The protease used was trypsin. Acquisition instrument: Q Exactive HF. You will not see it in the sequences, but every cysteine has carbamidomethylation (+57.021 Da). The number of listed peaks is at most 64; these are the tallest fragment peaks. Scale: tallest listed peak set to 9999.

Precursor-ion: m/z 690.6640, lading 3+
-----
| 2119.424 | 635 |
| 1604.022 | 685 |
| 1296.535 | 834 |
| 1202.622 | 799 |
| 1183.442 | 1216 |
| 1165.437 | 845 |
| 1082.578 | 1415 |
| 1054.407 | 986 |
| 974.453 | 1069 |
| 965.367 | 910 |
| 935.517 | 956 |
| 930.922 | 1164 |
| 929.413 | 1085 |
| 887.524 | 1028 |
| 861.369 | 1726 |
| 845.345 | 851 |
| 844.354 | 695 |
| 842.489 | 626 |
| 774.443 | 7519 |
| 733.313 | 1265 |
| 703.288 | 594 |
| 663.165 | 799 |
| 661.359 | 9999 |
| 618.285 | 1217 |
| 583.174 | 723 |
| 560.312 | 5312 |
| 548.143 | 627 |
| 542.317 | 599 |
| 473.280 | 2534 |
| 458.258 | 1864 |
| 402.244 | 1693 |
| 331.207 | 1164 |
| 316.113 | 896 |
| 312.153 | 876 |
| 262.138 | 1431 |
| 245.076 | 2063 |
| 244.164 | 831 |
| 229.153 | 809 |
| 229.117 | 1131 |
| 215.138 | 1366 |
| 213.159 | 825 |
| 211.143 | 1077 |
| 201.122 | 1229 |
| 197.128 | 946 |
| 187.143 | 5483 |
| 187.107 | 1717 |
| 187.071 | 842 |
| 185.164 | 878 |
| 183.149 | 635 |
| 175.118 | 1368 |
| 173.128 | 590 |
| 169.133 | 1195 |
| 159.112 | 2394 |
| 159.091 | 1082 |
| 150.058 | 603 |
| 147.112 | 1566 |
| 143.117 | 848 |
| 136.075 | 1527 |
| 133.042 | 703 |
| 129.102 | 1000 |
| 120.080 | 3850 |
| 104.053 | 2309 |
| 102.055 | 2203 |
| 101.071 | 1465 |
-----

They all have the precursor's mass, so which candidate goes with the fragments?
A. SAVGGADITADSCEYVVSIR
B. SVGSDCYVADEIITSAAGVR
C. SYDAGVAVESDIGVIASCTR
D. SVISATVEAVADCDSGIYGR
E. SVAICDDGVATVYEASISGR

Choose B, SVGSDCYVADEIITSAAGVR. Count of matched b and y ions: 1 for A, 13 for B, 1 for C, 3 for D and 2 for E.

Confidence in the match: confident, 99%
Peak annotations:
  661.359 y(7)
  774.443 y(8)
  187.143 IT-CO internal
  560.312 y(6)
  473.280 y(5)
  159.112 a(2)
  102.055 Imm-E
  245.076 DE internal
  187.107 b(2)
  402.244 y(4)
  136.075 Imm-Y
  175.118 y(1)
  215.138 IT internal
  1183.442 b(11)
  331.207 y(3)
  887.524 y(9)
  1054.407 b(10)
  197.128 IT-H2O internal
  316.113 ADE internal
  1165.437 b(11)-H2O
  187.071 AD internal
  1296.535 b(12)
  1202.622 y(12)
  133.042 Imm-C(cam)